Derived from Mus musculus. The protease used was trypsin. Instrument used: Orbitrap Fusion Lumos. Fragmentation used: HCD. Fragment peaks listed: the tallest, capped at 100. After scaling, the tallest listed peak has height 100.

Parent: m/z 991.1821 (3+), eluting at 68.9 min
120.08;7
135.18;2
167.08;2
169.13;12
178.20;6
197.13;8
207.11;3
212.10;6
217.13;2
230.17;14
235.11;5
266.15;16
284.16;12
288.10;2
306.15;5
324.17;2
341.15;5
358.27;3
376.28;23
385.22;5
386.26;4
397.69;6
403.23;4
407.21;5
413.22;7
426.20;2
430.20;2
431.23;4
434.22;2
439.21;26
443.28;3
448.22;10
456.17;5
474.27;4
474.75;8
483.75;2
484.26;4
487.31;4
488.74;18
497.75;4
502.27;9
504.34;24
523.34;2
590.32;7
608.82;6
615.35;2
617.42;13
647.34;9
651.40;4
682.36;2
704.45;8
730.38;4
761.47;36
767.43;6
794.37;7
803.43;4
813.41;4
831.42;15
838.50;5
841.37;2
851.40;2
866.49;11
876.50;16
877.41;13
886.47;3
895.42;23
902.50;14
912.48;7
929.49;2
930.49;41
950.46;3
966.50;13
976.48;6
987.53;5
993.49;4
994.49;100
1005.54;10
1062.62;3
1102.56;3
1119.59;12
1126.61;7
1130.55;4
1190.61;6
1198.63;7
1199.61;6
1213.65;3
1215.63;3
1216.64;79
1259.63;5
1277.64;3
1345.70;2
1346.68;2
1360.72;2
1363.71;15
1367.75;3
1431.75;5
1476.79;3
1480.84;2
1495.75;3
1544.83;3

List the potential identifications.
1) [+229.1629]-GVGM[+15.9949]GM[+15.9949]TVPVSFALFPNEDGSLQK[+229.1629] - 99%

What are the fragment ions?
b8	994.49
y9	1216.64
b8-CH4SO	930.49
y5	761.47
y2	504.34
b7	895.42
y1	376.28
y6	876.50
internal PVS-H2O	266.15
y10	1363.71
b7-CH4SO	831.42
intact tag	230.17
b7-H2O	877.41
a8	966.50
y3	617.42
y8	1119.59
internal VP-CO	169.13
internal PVS	284.16
y7	1005.54
b5	647.34
internal PVSFA	502.27
internal VP	197.13
y4	704.45
b6	794.37
imm F	120.08
b4	590.32
b10-CH4SO	1126.61
y9-H2O	1198.63
y9-NH3	1199.61
internal PN	212.10
b10	1190.61
y9 2+	608.82
b8-H2O	976.48
b11-H2O	1259.63
internal PNE	341.15
internal SFA	306.15
internal PNED	456.17
internal SF	235.11
b13-CH4SO	1431.75
y7-H2O	987.53
b6-CH4SO	730.38
internal PVSF	431.23
b2	386.26
y2-NH3	487.31
b14-CH4SO	1544.83
b3	443.28
y11	1476.79
y8-NH3	1102.56
b11	1277.64
a2	358.27
b11-CH4SO	1213.65
internal SF-CO	207.11
b13	1495.75
b12-CH4SO	1360.72
y10 2+	682.36
y10-NH3	1346.68
internal PVSFAL	615.35
y10-H2O	1345.70